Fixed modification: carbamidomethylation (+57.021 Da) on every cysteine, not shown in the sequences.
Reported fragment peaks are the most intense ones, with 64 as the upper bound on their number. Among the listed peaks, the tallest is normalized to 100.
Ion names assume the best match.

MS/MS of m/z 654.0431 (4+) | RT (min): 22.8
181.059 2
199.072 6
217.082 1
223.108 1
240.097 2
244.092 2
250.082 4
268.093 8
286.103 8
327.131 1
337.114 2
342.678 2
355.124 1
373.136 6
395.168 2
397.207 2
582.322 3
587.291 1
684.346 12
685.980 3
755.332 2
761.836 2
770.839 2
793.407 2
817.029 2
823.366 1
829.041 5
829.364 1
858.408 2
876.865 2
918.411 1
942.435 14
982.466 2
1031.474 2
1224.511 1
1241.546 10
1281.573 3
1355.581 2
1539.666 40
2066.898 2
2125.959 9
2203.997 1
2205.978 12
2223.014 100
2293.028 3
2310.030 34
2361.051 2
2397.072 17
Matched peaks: y4 at 582.32, y7 at 942.44, y10 at 1241.55, y11 at 1355.58, y13 at 1539.67, y18 at 2125.96, y19 at 2223.01, y20 at 2310.03, y21 at 2397.07, b2 at 217.08, y10-NH3 at 1224.51, y19-NH3 at 2205.98, y20-NH3 at 2293.03, b2-H2O at 199.07, b3-H2O at 286.10, b4-H2O at 373.14, int EN at 244.09, int PAFRPD at 684.35
Proposed sequence: [Acetyl]-SSSSPAFRPDPSNPSDCAENHRR (fairly high, 90%)
Elemental formula: C105H161N37O40S; Calculated mass: 2612.1422 Da; Precursor mass error: +0.4 ppm; Protein match: Maltose/galactoside acetyltransferase domain-containing protein (SMACR_08658, A0A8S8ZKL0); Protein positions: 2-24; Taxon: Sordaria macrospora; Order not fixed by the main ion series: S1-S2, A6-D10, P11-S12, P14-D16, C17-E19, N20-R23

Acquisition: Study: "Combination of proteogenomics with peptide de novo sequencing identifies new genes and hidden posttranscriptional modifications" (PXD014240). In terms of species, the sample is from Sordaria macrospora. The sample: strain: R19027 (wild type); genotype: wild type; genome: PRJNA391581; material: mycelium; time: 7 days; medium: BMM liquid medium; method: trypsin digestion, pH 8. The protein sample was treated with trypsin for digestion.